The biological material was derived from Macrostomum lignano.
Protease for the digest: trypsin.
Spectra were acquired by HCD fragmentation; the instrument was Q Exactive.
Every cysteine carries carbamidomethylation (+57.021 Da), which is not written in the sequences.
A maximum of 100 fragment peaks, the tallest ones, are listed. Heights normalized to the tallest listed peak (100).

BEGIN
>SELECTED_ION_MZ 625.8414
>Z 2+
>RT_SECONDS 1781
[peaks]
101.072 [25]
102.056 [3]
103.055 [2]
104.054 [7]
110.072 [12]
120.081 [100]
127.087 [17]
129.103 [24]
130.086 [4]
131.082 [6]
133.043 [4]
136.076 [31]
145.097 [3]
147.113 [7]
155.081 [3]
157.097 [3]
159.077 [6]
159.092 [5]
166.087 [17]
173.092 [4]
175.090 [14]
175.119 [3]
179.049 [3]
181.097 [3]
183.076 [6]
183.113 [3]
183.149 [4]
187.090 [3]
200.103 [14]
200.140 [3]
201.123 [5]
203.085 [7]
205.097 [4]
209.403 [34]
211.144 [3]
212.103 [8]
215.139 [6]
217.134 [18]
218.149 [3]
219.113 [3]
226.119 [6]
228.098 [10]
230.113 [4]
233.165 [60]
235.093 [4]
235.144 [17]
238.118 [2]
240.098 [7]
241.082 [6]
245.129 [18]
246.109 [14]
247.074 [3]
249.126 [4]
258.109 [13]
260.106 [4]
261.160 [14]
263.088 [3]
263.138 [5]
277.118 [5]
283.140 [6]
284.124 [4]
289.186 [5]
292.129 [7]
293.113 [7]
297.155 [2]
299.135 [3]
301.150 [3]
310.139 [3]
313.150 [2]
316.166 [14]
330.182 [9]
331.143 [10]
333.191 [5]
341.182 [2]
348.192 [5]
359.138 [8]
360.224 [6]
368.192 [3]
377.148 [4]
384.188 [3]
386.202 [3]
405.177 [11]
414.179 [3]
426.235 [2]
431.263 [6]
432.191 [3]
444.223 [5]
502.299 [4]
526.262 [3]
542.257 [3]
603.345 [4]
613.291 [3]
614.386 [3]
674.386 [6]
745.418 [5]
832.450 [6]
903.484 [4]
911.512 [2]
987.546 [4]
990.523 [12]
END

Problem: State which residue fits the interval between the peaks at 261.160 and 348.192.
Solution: The match is serine (S): gap 87.032, residue mass 87.032.

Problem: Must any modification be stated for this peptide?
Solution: No, none to report.

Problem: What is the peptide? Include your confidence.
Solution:
1. FLSASAATAAAAAK	almost certain, 99%

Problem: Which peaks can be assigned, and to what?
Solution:
m/z 120.08: Imm-F
m/z 129.10: y1-H2O
m/z 130.09: y1-NH3
m/z 147.11: y1
m/z 200.14: y2-H2O
m/z 201.12: y2-NH3
m/z 212.10: internal ASA-H2O
m/z 218.15: y2
m/z 228.10: internal SAS-H2O
m/z 230.11: internal ASA
m/z 233.17: a2
m/z 246.11: internal SAS
m/z 261.16: b2
m/z 289.19: y3
m/z 301.15: internal ASAA
m/z 330.18: b3-H2O
m/z 348.19: b3
m/z 360.22: y4
m/z 431.26: y5
m/z 502.30: y6
m/z 603.35: y7
m/z 674.39: y8
m/z 745.42: y9
m/z 832.45: y10
m/z 903.48: y11
m/z 990.52: y12

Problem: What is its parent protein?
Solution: Insulin-degrading enzyme (BOX15_Mlig011578g1, A0A267GV93), residues 1049 to 1062 (other genes whose proteins hold it: 3).

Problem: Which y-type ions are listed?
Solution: y1, y2, y3, y4, y5, y6, y7, y8, y9, y10, y11 and y12.

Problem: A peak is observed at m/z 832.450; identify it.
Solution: Assignment for m/z 832.450: y10, i.e. the last 10 residues (SAATAAAAAK), charge 1+.

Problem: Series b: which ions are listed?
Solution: b2 and b3.